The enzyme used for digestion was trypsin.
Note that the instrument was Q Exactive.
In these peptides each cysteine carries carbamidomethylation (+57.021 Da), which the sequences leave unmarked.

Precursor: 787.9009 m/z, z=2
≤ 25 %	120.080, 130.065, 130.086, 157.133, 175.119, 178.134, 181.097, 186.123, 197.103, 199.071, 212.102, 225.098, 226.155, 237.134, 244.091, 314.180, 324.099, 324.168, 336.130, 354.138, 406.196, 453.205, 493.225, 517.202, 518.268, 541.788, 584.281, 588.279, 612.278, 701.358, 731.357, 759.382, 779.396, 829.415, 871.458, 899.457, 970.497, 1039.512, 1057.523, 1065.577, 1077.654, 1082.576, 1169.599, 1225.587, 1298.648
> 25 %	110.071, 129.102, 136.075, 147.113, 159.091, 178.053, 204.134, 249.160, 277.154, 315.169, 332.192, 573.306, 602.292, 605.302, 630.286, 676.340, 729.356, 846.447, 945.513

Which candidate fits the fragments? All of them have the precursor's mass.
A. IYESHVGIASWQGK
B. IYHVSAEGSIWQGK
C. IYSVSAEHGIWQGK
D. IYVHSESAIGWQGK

IYESHVGIASWQGK, candidate A.

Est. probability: 99%
Ion assignments: 110.071: imm(H) | 129.102: y1-18 | 130.086: y1-17 | 136.075: imm(Y) | 147.113: y1 | 159.091: imm(W) | 186.123: y2-18 | 197.103: int(SH-28) | 204.134: y2 | 225.098: int(SH) | 237.134: int(HV) | 249.160: a2 | 277.154: b2 | 314.180: y3-18 | 315.169: y3-17 | 324.168: int(SHV) | 332.192: y3 | 336.130: int(ESH-18) | 354.138: int(ESH) | 406.196: b3 | 453.205: int(ESHV) | 493.225: b4 | 517.202: int(YESH) | 518.268: y4 | 541.788: y10^2 | 588.279: y5-17 | 602.292: a5 | 605.302: y5 | 612.278: b5-18 | 630.286: b5 | 676.340: y6 | 701.358: a6 | 729.356: b6 | 731.357: y13^2 | 779.396: prec-17^2 | 829.415: y8-17 | 846.447: y8 | 899.457: b8 | 945.513: y9 | 970.497: b9 | 1039.512: b10-18 | 1057.523: b10 | 1082.576: y10 | 1169.599: y11 | 1225.587: b11-18 | 1298.648: y12